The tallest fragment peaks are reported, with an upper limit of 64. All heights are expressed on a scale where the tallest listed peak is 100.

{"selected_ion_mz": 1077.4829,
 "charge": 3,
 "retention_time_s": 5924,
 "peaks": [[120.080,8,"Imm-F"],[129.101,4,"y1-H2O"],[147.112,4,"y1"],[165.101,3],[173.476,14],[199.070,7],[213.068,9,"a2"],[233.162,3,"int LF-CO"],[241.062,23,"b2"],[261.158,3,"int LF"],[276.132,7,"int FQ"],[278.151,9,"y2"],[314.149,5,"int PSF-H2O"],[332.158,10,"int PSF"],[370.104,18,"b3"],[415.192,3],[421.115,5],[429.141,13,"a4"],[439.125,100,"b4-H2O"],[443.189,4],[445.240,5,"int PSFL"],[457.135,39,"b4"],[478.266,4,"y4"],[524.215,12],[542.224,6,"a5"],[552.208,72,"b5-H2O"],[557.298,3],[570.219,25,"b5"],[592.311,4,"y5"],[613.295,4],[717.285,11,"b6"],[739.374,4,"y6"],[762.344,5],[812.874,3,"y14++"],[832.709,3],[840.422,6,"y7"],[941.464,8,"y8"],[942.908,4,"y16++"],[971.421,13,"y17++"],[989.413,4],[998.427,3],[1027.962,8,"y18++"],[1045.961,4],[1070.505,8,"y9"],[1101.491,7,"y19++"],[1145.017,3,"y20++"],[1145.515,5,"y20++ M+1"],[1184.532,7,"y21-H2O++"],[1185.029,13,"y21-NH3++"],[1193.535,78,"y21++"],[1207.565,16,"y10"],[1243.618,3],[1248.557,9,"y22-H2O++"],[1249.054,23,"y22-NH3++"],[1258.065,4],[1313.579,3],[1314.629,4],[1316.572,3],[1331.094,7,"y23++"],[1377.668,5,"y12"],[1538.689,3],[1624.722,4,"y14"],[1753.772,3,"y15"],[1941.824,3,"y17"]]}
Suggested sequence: C[Pyro-carbamidomethyl]PESLFQPSFLGMESC[Carbamidomethyl]GIHETTFNSIMK
ID confidence: fair
Precursor neutral mass: 3229.427 Da

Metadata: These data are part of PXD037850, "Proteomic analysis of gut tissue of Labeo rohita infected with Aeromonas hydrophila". Sample source (organism): Labeo rohita. Conditions of this sample: material: intestine tissue; treatment: vehicle (PBS injection); time: 48 hours post infection. Proteolytic enzyme: trypsin. Mass spectrometer Orbitrap Fusion, fragmentation HCD.